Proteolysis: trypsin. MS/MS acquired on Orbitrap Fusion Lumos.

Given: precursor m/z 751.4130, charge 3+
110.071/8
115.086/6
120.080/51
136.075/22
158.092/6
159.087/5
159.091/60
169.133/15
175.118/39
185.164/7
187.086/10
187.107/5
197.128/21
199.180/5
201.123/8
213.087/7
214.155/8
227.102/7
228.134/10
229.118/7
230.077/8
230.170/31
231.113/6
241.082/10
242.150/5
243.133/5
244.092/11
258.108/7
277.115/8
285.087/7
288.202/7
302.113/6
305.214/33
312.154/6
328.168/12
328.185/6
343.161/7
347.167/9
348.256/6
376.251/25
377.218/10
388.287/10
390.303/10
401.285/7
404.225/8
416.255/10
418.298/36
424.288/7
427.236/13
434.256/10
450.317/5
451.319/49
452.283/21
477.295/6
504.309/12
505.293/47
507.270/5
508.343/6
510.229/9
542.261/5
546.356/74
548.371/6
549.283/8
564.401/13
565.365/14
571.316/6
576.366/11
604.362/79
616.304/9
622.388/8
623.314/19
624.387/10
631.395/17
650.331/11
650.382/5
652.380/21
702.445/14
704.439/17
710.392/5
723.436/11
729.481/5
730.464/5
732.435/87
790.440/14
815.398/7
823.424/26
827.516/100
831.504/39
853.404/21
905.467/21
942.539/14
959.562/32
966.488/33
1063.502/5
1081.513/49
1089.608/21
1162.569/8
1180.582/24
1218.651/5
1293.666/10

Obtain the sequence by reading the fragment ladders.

Precursor m/z 751.4130, charge 3+, neutral mass 2251.217 Da.

y-ion series, C-terminus onward, starting at 19.018 (water plus a proton):
y1 175.118: +156.100 = R
y3 347.167: +172.049 = a gap (could be D + G, in either order)
y4 510.229: +163.062 = Y
y5 623.314: +113.085 = L/I
y7 853.404: +230.090 = a gap (could be E + T, or M + V, in either order)
y8 966.488: +113.084 = L/I
y9 1081.513: +115.025 = D
y10 1180.582: +99.069 = V
y11 1293.666: +113.084 = L/I
End of the y ladder to MH+: 958.56 = a gap, not read here

b series from the N-terminal end, starting value H+ (1.007):
b1 418.298: +417.291 = L/I with the terminal +304.21
b2 546.356: +128.058 = Q
b3 732.435: +186.079 = W
b4 831.504: +99.069 = V
b5 959.562: +128.058 = Q

Partial sequence: (+304.21)-LQWVQLVDL{230.090}LY{172.049}R. Mass does not tell L from I, so L stands for either.

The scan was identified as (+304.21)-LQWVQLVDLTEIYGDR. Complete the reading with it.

- TE: calculated 230.090, observed 230.090
- GD: calculated 172.048, observed 172.049
Peptide mass: 2251.217 Da (calculated).

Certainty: 0.99
Labelled peaks: immonium Y = 136.075 | y1-NH3 = 158.092 | immonium W = 159.091 | y1 = 175.118 | intact tag = 305.214 | internal-LVD = 328.185 | y3 = 347.167 | a1 = 390.303 | b1 = 418.298 | y4 = 510.229 | b2 = 546.356 | y5 = 623.314 | a3 = 704.439 | b3 = 732.435 | b4 = 831.504 | y7 = 853.404 | b5-NH3 = 942.539 | b5 = 959.562 | y8 = 966.488 | y9-H2O = 1063.502 | y9 = 1081.513 | y10-H2O = 1162.569 | y10 = 1180.582 | y11 = 1293.666